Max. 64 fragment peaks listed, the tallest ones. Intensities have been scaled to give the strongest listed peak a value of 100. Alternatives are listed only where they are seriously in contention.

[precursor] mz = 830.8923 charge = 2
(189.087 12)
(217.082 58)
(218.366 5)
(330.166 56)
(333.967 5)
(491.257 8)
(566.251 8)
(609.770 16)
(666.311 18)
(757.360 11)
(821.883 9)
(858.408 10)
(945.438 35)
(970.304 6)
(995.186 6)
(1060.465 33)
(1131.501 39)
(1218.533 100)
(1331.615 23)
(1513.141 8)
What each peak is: y4+ (491.257), y6+ (757.360), y7+ (858.408), y8+ (945.438), y9+ (1060.465), y10+ (1131.501), y10++ (566.251), y11+ (1218.533), y11++ (609.770), y12+ (1331.615), y12++ (666.311), b2+ (217.082), b3+ (330.166), a2+ (189.087), precursor-H2O++ (821.883)
ID: SELLSADSTEHNTTR
Conf.: firm
PTMs: none; Molecular formula: C66H109N21O29; Monoisotopic mass: 1659.7700 Da; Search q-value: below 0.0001; Organism: Chaetomium thermophilum; Precursor neutral mass: 1659.770 Da; Residues whose order the peaks leave open: S1-E2, E10-H11, N12-R15

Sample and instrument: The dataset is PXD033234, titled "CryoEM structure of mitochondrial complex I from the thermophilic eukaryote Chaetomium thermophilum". Material from Thermochaetoides thermophila was analysed. Recorded for this sample: material: purified mitochondrial complex I. Peptides were generated by digestion with trypsin. Acquisition: HCD on Orbitrap Fusion Lumos.